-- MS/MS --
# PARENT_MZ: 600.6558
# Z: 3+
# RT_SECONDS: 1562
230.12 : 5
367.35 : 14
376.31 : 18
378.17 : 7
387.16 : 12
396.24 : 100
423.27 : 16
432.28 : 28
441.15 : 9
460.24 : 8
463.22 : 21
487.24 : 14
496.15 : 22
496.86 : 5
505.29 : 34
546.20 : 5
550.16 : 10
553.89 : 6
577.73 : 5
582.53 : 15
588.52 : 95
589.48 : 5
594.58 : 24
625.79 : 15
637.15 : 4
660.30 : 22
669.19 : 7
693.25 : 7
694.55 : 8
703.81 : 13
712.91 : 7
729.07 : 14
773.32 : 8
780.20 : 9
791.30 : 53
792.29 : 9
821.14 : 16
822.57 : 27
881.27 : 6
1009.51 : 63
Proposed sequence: [+229.1629]-TYQASTQPGSSSK[+229.1629]
Est. probability: 99%
Calculated mass: 1798.9467 Da | Precursor mass error: -0.6 ppm | Share of listed intensity explained: 69% | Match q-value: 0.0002 | Protein: Cyclin-dependent kinase-like 5 (Cdkl5, Q3UTQ8) | Taxon: Mus musculus
Ion assignments: 376.31 = y1, 387.16 = y6-H2O 2+, 396.24 = y6 2+, 432.28 = b6-H2O 2+, 441.15 = b6 2+, 460.24 = y7 2+, 463.22 = y2, 496.15 = b7-H2O 2+, 505.29 = b7 2+, 550.16 = y3, 553.89 = b8 2+, 582.53 = b9 2+, 594.58 = precursor-H2O 3+, 625.79 = b10 2+, 637.15 = y4, 660.30 = b11-H2O 2+, 669.19 = b11 2+, 693.25 = b4, 703.81 = b12-H2O 2+, 712.91 = b12 2+, 773.32 = y6-H2O, 780.20 = b5, 791.30 = y6, 792.29 = y6 iso1, 881.27 = b6, 1009.51 = b7

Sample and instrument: Organism: Mus musculus. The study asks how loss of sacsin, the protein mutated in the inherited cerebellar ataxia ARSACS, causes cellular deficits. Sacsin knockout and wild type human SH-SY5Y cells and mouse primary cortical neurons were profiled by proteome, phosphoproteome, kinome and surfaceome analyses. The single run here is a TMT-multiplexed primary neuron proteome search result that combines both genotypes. Digestion of the proteins employed trypsin. The data were collected using CID fragmentation. Fragment m/z values are accurate only to about 0.5.